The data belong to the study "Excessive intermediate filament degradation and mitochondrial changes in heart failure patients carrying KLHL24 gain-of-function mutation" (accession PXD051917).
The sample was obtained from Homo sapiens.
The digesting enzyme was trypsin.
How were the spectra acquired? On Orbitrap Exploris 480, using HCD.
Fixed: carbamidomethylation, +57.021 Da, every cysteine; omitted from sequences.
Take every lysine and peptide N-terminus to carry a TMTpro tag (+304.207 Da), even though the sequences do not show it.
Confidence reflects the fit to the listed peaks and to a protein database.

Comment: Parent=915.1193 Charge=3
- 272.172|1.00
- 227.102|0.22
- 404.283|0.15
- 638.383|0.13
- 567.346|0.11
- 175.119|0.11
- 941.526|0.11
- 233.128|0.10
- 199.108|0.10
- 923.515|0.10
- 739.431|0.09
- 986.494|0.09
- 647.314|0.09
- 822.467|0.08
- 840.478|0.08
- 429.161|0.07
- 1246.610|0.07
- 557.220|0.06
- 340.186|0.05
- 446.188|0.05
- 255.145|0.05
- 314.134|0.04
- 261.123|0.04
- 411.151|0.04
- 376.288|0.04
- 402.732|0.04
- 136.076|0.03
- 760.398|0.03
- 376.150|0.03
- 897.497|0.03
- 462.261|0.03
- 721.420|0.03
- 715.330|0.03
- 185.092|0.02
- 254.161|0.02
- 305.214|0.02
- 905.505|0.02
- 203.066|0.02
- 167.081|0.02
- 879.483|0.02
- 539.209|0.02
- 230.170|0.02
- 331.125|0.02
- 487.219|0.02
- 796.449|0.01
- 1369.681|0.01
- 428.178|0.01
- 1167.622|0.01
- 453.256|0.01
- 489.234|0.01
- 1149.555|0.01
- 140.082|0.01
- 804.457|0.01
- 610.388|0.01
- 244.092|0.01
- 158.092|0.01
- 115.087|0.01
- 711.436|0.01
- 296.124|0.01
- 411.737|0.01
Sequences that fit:
1) VYATTTPESDQPYPELPYDPR | 0.99
Chemical formula: C118[13C]7H184N26[15N]2O41
Calculated monoisotopic mass: 2742.3349 Da
Backbone bonds with an ion: 15 of 20
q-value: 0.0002
Source protein: Protein NDNF (NDNF, Q8TB73)
Position in protein: 161-181
Organism: Homo sapiens
Order taken from the database: P7-E8, S9-D10, P14-E15, P17-D19
What each peak is:
- imm Y, 136.076
- y1-NH3, 158.092
- y1, 175.119
- int TP, 199.108
- int SD, 203.066
- int PE, 227.102
- int PY-CO, 233.128
- int DQ, 244.092
- y2-H2O, 254.161
- y2-NH3, 255.145
- int PY, 261.123
- y2, 272.172
- int PES-H2O, 296.124
- whole tag, 305.214
- int PES, 314.134
- int SDQ, 331.125
- int PEL, 340.186
- int PYD, 376.150
- a1, 376.288
- b1, 404.283
- int SDQP, 428.178
- int PESD, 429.161
- int PYPE, 487.219
- int LPYD, 489.234
- int PESDQ, 557.220
- b2, 567.346
- a3, 610.388
- b3, 638.383
- y5, 647.314
- a4, 711.436
- int PELPYD, 715.330
- b4-H2O, 721.420
- b4, 739.431
- y6, 760.398
- b5-H2O, 822.467
- b5, 840.478
- b6-H2O, 923.515
- b6, 941.526
- y8, 986.494
- y9, 1149.555
- b8, 1167.622
- y10, 1246.610
- b10, 1369.681